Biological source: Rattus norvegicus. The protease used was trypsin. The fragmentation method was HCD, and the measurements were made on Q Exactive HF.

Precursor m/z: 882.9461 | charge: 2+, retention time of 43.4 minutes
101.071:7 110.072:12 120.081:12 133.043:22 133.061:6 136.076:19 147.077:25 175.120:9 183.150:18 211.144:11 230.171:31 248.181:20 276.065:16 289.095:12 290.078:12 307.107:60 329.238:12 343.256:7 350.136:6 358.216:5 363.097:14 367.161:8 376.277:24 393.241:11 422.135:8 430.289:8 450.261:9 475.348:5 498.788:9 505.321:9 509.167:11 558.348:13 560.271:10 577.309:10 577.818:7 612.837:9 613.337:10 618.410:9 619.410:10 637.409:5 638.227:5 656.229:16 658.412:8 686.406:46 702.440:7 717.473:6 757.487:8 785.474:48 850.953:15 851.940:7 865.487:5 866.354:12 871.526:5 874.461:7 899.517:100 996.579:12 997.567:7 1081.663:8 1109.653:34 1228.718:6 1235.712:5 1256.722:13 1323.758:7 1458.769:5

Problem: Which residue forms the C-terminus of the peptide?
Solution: Q = glutamine.

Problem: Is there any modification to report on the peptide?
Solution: Yes, record a TMT 6/10/11-plex tag on the N-terminus and carbamidomethylation on C12.

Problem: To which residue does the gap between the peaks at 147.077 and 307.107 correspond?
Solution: The observed gap, 160.030, agrees with the residue mass of cysteine (C) with carbamidomethylation, 160.031.

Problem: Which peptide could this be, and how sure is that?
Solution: (tmt)-VTQQVNPIFSDC(cam)Q (firm, 99%)

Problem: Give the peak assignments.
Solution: 101.071 = imm. Q | 120.081 = imm. F | 133.043 = imm. C(cam) | 147.077 = y(1) | 183.150 = internal PI-CO | 211.144 = internal PI | 230.171 = tag ion | 276.065 = internal DC(cam) | 289.095 = y(2)-H2O | 290.078 = y(2)-NH3 | 307.107 = y(2) | 329.238 = b(1) | 350.136 = internal FSD | 358.216 = internal PIF | 363.097 = internal SDC(cam) | 422.135 = y(3) | 430.289 = b(2) | 509.167 = y(4) | 558.348 = b(3) | 560.271 = internal PIFSD | 638.227 = y(5)-H2O | 656.229 = y(5) | 658.412 = a(4) | 686.406 = b(4) | 785.474 = b(5) | 871.526 = a(6) | 899.517 = b(6) | 1081.663 = a(8) | 1109.653 = b(8) | 1256.722 = b(9) | 1458.769 = b(11)